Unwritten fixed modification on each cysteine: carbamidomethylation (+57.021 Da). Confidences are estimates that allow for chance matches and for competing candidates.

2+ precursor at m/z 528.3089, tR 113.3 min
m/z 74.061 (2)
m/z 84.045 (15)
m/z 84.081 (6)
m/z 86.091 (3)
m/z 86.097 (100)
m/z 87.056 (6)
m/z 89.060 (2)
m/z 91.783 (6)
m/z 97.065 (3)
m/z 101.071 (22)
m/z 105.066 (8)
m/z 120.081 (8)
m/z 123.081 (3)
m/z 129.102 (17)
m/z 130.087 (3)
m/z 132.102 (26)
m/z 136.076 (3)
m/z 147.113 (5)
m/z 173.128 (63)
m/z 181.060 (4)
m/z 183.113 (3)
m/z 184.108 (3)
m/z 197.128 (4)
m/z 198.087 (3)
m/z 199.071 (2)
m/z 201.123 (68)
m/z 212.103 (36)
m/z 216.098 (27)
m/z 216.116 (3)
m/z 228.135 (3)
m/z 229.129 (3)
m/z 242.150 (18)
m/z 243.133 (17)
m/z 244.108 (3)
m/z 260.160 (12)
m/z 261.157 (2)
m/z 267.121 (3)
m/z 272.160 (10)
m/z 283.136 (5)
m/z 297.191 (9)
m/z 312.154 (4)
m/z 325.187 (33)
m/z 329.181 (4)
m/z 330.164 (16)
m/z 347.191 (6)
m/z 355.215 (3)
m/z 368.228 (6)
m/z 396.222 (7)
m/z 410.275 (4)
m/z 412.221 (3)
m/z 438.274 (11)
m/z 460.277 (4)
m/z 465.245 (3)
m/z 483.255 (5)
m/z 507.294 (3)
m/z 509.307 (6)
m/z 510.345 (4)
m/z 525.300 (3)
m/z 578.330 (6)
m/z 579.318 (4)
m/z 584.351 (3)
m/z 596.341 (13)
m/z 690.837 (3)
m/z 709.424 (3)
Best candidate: SLAPNILSQL
Confidence: 99%
Next best: nothing close
Modifications: none; Precursor error: +0.9 ppm; Cleavages seen: 7 of 9; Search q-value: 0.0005; Observed mass: 1054.603 Da; Cleavage: one end was not made by the enzyme
Peak labels: 86.097 is immonium L/I, 201.123 is b_2, 173.128 is a_2, 212.103 is PN internal, 325.187 is PNI internal, 216.098 is SQ internal, 132.102 is y_1, 101.071 is immonium Q, 242.150 is y_2-H2O, 243.133 is y_2-NH3, 330.164 is y_3-NH3, 84.045 is immonium Q-NH3, 596.341 is b_6, 260.160 is y_2, 438.274 is PNIL internal, 272.160 is b_3, 396.222 is LAPN internal, 87.056 is immonium N, 578.330 is b_6-H2O, 347.191 is y_3, 483.255 is b_5, 329.181 is y_3-H2O, 579.318 is b_6-NH3, 460.277 is y_4, 465.245 is b_5-H2O, 183.113 is b_2-H2O, 525.300 is PNILS internal, 184.108 is PN-CO internal, 198.087 is SQ-H2O internal, 228.135 is NI internal, 709.424 is b_7

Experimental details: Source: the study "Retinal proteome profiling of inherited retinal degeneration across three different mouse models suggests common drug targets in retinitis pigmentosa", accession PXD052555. The sample originates from Mus musculus. Frozen retinas ground in liquid nitrogen, lysed in SDC buffer, reduced with TCEP, alkylated with chloroacetamide, digested with Lys-C and trypsin, desalted on C18; label-free DDA LC-MS/MS on Q Exactive, MaxQuant/MaxLFQ quantification. Conditions of this sample: material: retina; genotype: Pde6b rd10 homozygous; health: retinitis pigmentosa model; time: postnatal day 38; setting: dark rearing to postnatal day 28, then cyclic light rearing for 9 days; sex: female. The proteins had been digested by trypsin. Fragment spectra were generated by HCD and measured on Q Exactive.